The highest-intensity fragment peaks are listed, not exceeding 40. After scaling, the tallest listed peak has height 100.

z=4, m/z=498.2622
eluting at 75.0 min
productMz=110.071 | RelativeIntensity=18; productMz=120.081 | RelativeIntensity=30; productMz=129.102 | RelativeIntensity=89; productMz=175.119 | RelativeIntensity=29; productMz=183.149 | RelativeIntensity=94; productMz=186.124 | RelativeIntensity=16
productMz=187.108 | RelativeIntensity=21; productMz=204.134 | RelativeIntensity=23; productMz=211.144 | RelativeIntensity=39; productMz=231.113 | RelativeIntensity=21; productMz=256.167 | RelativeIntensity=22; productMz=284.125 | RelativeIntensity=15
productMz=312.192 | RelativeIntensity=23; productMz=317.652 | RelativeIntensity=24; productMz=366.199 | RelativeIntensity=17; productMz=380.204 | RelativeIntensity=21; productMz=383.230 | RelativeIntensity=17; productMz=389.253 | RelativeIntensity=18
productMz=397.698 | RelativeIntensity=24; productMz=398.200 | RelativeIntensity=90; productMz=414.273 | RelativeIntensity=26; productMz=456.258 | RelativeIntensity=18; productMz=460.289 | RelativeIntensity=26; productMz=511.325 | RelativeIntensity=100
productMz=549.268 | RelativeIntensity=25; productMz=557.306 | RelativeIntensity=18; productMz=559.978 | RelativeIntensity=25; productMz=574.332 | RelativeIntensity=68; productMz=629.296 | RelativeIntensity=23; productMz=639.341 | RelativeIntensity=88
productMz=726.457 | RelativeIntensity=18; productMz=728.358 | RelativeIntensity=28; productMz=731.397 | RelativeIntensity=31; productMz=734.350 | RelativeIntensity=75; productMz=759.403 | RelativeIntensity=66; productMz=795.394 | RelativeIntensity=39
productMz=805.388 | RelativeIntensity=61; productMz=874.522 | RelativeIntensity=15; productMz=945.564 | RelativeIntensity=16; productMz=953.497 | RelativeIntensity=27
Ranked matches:
1) EFVDRLEDVKPLSSAER	60%
Assignments:
120.08,imm F
175.12,y1
380.20,y7(2+)
549.27,y5
629.30,b5-18
759.40,y7
Another precursor seems to contribute: ARLDYDALNATLR (3+, m/z 497.94): y3 389.25, b4 456.26, y4 460.29, y5 574.33, b6 734.35, b7 805.39

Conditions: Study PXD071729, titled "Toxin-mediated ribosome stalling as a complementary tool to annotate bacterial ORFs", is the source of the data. The sample is from Mycobacterium tuberculosis H37Rv. Digested with trypsin. The experiment used Orbitrap Eclipse as its mass spectrometer.